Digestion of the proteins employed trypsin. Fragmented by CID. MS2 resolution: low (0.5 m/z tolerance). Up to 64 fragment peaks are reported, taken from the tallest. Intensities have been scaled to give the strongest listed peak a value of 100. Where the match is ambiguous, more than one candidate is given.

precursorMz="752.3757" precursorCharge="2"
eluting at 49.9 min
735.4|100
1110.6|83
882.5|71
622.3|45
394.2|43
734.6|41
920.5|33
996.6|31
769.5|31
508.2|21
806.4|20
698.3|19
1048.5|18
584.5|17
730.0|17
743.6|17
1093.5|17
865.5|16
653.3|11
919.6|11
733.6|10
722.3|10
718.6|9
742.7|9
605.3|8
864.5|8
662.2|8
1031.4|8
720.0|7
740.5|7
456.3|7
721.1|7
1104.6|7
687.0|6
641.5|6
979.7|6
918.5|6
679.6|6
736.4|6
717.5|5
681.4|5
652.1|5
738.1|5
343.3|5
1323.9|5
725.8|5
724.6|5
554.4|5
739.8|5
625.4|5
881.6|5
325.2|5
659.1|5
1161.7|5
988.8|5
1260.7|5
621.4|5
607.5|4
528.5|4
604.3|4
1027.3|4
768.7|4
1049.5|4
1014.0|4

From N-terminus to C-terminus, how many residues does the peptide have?
13 amino acid residues.

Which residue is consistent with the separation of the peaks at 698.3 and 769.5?
A difference of 71.2 is observed; it matches alanine (A), residue mass 71.0.

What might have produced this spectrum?
ITQIQNAINNPDY
Confidence: high, 99%

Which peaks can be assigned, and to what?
[(325.2, "b(3)-18"), (343.3, "b(3)"), (394.2, "y(3)"), (456.3, "b(4)"), (508.2, "y(4)"), (584.5, "b(5)"), (604.3, "y(5)-18"), (605.3, "y(5)-17"), (622.3, "y(5)"), (681.4, "b(6)-17"), (698.3, "b(6)"), (735.4, "y(6)"), (736.4, "y(6) 13C"), (743.6, "prec-18(2+)"), (769.5, "b(7)"), (806.4, "y(7)"), (864.5, "b(8)-18"), (865.5, "b(8)-17"), (882.5, "b(8)"), (920.5, "y(8)"), (979.7, "b(9)-17"), (996.6, "b(9)"), (1031.4, "y(9)-17"), (1048.5, "y(9)"), (1049.5, "y(9) 13C"), (1110.6, "b(10)"), (1161.7, "y(10)")]

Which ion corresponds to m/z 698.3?
m/z 698.3 is assigned as b(6), that is, the first 6 residues (ITQIQN), charge 1+.

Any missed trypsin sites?
None were missed.

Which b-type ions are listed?
b3, b4, b5, b6, b7, b8, b9 and b10.

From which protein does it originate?
Uncharacterized protein (SAMN02745229_03920, A0A1M6FI93, Butyrivibrio fibrisolvens), residues 452 to 464.